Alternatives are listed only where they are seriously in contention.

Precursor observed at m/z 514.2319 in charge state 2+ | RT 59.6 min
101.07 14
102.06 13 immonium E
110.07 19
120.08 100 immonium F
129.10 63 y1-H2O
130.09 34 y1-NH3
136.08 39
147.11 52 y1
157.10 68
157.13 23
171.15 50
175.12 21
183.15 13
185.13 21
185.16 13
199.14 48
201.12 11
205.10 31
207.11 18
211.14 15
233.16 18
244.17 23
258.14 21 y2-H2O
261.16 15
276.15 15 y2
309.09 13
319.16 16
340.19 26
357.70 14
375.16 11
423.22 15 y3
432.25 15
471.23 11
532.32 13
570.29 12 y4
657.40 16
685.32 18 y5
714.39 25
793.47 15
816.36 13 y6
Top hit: NPMDFFEK (prob. 99%)
Modifications: none; Molecular formula: C47H66N10O14S; Error: +1.1 ppm; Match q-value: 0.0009; Stretches of unproven order: N1-P2

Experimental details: The sample originates from Drosophila melanogaster. Digestion: trypsin. Instrument = Q Exactive; fragmentation = HCD.